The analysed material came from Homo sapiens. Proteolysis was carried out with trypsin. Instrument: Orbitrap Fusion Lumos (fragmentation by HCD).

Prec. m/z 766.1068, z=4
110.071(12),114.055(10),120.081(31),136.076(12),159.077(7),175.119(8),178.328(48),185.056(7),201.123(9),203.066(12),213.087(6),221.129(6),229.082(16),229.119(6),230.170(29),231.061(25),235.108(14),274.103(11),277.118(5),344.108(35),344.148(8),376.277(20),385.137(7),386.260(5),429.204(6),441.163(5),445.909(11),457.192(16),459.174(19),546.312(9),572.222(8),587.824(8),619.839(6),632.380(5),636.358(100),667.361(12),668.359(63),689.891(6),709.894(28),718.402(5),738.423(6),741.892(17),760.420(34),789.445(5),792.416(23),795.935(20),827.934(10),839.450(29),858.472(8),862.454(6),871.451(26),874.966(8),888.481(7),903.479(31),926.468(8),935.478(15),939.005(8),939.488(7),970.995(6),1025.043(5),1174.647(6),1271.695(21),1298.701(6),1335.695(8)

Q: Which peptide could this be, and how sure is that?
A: [+42.0106]-ADDLDFETGDAGASATFPM[+15.9949]QC[+57.0215]SALRK[+229.1629] (prob. 99%)

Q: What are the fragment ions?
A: 114.06 (b1), 120.08 (immonium F), 229.08 (b2), 230.17 (tag ion), 274.10 (int TGD), 344.11 (b3), 344.15 (int DDL), 376.28 (y1), 445.91 (y9+++), 457.19 (b4), 459.17 (int DDLD), 546.31 (y7++), 572.22 (b5), 619.84 (y8++), 636.36 (y9-CH4SO++), 668.36 (y9++), 709.89 (y10-CH4SO++), 741.89 (y10++), 760.42 (y11-CH4SO++), 792.42 (y11++), 795.94 (y12-CH4SO++), 827.93 (y12++), 839.45 (y13-CH4SO++), 862.45 (y13-H2O++), 871.45 (y13++), 903.48 (y15-CH4SO++), 926.47 (y15-H2O++), 935.48 (y15++), 939.01 (y16-CH4SO++), 971.00 (y16++), 1335.70 (y9)

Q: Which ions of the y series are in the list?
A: y1, y7, y8, y9, y10, y11, y12, y13, y15 and y16.